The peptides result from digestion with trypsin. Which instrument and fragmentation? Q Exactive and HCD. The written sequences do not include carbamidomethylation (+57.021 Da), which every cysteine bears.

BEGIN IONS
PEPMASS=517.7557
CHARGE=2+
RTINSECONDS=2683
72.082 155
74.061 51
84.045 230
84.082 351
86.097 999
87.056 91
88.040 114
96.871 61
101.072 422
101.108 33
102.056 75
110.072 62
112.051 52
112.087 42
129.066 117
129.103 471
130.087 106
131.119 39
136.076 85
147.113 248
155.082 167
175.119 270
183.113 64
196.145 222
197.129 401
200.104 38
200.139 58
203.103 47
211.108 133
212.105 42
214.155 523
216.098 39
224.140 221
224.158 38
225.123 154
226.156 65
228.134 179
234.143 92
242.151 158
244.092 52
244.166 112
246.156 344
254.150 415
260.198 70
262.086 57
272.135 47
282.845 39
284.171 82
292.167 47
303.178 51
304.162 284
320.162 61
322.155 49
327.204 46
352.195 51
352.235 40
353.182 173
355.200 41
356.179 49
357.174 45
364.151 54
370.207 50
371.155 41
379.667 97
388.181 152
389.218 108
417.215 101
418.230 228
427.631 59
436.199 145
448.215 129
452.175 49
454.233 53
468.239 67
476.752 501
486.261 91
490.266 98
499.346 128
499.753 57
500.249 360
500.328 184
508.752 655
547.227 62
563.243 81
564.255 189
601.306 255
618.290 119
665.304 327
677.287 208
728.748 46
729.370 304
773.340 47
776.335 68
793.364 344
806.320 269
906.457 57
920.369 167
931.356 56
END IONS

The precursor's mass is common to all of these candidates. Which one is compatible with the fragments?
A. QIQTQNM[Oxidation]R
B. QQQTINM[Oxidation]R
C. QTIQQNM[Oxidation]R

The answer is QIQTQNM[Oxidation]R, option A.

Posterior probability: 99%
Ions assigned:
175.12: y1
322.16: y2
436.20: y3
564.26: y4
665.30: y5
793.36: y6
242.15: b2
370.21: b3
547.23: y4-NH3
601.31: y5-CH4SO
729.37: y6-CH4SO
776.34: y6-NH3
388.18: y6-H2O(2+)
224.14: b2-H2O
225.12: b2-NH3
352.20: b3-H2O
353.18: b3-NH3
454.23: b4-NH3
101.07: a1
214.16: a2
508.75: prec-H2O(2+)
74.06: imm(T)
84.05: imm(Q-NH3)
86.10: imm(L/I)
87.06: imm(N)
112.09: imm(R-NH3)
Another precursor seems to contribute: INENDSDAR/2 at m/z 517.23, with b2 228.13, y2 246.16, y4 448.22, y5 563.24, y6 677.29, y8 920.37